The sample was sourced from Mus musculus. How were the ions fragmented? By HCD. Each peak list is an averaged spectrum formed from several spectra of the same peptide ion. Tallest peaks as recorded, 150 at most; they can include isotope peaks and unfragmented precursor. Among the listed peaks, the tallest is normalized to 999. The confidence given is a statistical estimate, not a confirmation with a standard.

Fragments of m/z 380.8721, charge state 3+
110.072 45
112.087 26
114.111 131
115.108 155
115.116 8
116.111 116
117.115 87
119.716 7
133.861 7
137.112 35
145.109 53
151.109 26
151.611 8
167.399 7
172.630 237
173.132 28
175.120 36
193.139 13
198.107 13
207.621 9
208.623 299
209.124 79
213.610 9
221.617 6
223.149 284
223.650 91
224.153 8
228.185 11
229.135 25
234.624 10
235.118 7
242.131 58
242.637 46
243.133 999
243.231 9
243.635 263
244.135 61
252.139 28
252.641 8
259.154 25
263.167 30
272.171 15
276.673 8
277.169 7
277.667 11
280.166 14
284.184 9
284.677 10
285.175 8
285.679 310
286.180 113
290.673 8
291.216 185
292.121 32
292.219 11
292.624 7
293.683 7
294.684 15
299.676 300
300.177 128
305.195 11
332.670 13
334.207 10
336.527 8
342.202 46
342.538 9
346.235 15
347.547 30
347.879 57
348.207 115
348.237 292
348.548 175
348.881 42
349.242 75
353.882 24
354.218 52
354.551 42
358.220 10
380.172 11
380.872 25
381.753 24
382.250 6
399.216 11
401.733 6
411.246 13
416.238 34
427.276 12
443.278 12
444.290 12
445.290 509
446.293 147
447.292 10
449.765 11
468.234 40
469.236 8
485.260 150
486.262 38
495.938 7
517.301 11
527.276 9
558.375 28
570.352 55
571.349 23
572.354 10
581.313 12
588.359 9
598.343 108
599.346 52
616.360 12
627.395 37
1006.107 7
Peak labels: y1 = 291.216 | y2 = 348.237 | y3 = 445.290 | y3²⁺ = 223.149 | y4 = 558.375 | b1²⁺ = 151.109 | b2 = 416.238 | b2²⁺ = 208.623 | b3²⁺ = 292.121 | y3-H2O = 427.276 | y5-H3PO4 = 627.395 | b2-NH3 = 399.216 | b3-H3PO4 = 485.260 | b3-H3PO4²⁺ = 243.133 | b4-H3PO4 = 598.343 | b4-H3PO4²⁺ = 299.676 | precursor³⁺ = 380.872 | immonium R-NH3 = 112.087 | tag ion = 145.109 | reporter = 114.111 | reporter = 115.108 | reporter = 115.116 | reporter = 116.111 | reporter = 117.115 | b1²⁺ 13C = 151.611 | b2²⁺ 13C = 209.124 | y3²⁺ 13C = 223.650 | y3²⁺ 13C2 = 224.153 | b3-H3PO4²⁺ 13C = 243.635 | b3-H3PO4²⁺ 13C2 = 244.135 | y1 13C = 292.219 | b3²⁺ 13C = 292.624 | b4-H3PO4²⁺ 13C = 300.177 | y2 13C = 349.242 | y3 13C = 446.293 | y3 13C2 = 447.292 | b3-H3PO4 13C = 486.262 | b4-H3PO4 13C = 599.346
Leading candidate: [iTRAQ4plex]-RDS[Phospho]LPGK[iTRAQ4plex] (0.99)
Modified residues: an iTRAQ 4-plex tag on the N-terminus, phosphorylation on S3 and an iTRAQ 4-plex tag on K7; Organism: Mus musculus; Stretches of unproven order: none